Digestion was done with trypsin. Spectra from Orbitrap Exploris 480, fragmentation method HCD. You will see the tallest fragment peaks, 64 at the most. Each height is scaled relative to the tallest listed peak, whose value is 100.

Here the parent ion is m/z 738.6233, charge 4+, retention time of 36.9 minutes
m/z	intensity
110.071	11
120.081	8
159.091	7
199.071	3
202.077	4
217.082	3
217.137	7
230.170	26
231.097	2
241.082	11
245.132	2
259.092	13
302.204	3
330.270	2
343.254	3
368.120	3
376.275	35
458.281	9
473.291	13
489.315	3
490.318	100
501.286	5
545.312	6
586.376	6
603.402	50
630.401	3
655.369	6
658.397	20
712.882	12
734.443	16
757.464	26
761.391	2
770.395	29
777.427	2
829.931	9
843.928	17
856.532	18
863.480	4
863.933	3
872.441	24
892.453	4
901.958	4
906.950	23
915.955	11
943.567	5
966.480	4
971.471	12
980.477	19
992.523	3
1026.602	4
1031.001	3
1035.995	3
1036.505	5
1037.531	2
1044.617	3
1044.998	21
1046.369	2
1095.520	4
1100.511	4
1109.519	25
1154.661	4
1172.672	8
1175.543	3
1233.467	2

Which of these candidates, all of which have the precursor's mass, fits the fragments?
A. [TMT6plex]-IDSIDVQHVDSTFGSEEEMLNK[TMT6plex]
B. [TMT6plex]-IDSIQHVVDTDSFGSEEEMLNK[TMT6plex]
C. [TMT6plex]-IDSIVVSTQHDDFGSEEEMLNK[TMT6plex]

Option: C; peptide: [TMT6plex]-IDSIVVSTQHDDFGSEEEMLNK[TMT6plex]. Matched b and y ions stand at 18 for A, 18 for B and 25 for C.

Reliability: 99%
Interpreted peaks: [(110.071, "immonium H"), (120.081, "immonium F"), (199.071, "internal SE-H2O"), (217.082, "internal SE"), (217.137, "internal ML-CO"), (230.170, "tag ion"), (231.097, "internal EE-CO"), (241.082, "internal EE-H2O"), (245.132, "internal ML"), (259.092, "internal EE"), (302.204, "y3^2+"), (343.254, "b1"), (368.120, "internal HDD"), (376.275, "y1"), (458.281, "b2"), (473.291, "y2-NH3"), (490.318, "y2"), (545.312, "b3"), (586.376, "y3-NH3"), (603.402, "y3"), (630.401, "a4"), (655.369, "b10^2+"), (658.397, "b4"), (712.882, "b11^2+"), (734.443, "y4"), (757.464, "b5"), (761.391, "b12-H2O^2+"), (770.395, "b12^2+"), (843.928, "b13^2+"), (856.532, "b6"), (863.480, "y5"), (863.933, "b14-NH3^2+"), (872.441, "b14^2+"), (906.950, "b15-H2O^2+"), (915.955, "b15^2+"), (943.567, "b7"), (971.471, "b16-H2O^2+"), (980.477, "b16^2+"), (992.523, "y6"), (1026.602, "b8-H2O"), (1035.995, "b17-H2O^2+"), (1036.505, "b17-H2O^2+ M+1"), (1044.617, "b8"), (1044.998, "b17^2+"), (1100.511, "b18-H2O^2+"), (1109.519, "b18^2+"), (1154.661, "b9-H2O"), (1172.672, "b9")]